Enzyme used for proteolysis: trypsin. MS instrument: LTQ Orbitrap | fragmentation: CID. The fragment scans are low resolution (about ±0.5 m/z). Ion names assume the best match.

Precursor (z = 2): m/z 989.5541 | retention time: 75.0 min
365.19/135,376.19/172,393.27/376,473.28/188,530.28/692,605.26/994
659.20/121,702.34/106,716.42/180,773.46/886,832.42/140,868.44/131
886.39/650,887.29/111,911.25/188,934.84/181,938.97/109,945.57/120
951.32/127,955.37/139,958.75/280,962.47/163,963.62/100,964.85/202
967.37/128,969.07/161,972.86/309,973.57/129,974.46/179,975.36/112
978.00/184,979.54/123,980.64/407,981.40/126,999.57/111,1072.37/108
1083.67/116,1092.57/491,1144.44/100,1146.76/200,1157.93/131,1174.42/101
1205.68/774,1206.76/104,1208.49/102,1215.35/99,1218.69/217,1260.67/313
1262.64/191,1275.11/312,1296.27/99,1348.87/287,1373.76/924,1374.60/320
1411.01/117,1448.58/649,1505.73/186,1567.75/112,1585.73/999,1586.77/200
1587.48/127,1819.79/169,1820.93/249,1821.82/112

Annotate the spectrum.
1585.73 y13
605.26 b3
1373.76 y11
773.46 y6
1205.68 b8
530.28 y3
886.39 y7
1448.58 b11
1092.57 b7
980.64 precursor-H2O^2+
393.27 b1
1374.60 y11 M+1
1260.67 y10
1146.76 y9
1586.77 y13 M+1
1262.64 b9
473.28 y2
1505.73 b12
716.42 y5
376.19 y1
962.47 b6-NH3
832.42 b5
365.19 a1
868.44 y7-H2O
979.54 b6
659.20 y4
887.29 y7 M+1
999.57 y8
1206.76 b8 M+1
963.62 b6-NH3 M+1

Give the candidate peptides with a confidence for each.
[+229.1629]-YPDLNFIIGGEGPK[+229.1629], confident